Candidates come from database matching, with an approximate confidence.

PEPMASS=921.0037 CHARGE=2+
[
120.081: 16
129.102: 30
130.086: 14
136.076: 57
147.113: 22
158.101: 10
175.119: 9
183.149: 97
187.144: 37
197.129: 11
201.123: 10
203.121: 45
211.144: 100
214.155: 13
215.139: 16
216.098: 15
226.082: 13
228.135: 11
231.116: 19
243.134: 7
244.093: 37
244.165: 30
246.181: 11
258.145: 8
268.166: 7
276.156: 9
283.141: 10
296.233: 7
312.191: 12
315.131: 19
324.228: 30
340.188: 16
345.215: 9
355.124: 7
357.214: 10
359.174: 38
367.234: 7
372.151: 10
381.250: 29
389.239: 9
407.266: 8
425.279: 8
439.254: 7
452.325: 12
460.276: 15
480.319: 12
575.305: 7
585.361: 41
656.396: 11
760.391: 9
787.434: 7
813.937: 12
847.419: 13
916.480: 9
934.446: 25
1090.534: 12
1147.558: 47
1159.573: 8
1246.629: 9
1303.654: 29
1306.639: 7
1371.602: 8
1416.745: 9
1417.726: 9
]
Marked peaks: y1-H2O+ (129.102), y1-NH3+ (130.086), y1+ (147.113), a2+ (187.144), b2-H2O+ (197.129), b2+ (215.139), y2-H2O+ (258.145), y2+ (276.156), b3+ (312.191), int QDA (315.131), int IPI (324.228), int GQDA (372.151), int PIIG (381.250), y3+ (389.239), b4-H2O+ (407.266), b4+ (425.279), y4+ (460.276), int PIIGV (480.319), y5+ (575.305), y7+ (760.391), y17++ (813.937), y8+ (847.419), y9+ (934.446), y11+ (1090.534), y12+ (1147.558), y13+ (1246.629), y14+ (1303.654), y15+ (1416.745)
Leading candidate: TIPIIGVGGVSSGQDALEK
Posterior probability: 99%
Mods: none | Chemical formula: C80H137N21O28 | Calculated mass: 1839.9942 Da | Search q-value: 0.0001 | Organism: Mus musculus | Observed mass: 1839.993 Da

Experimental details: Sample species: Mus musculus. Proteolysis: trypsin. Instrument: Q Exactive HF; fragmentation: HCD.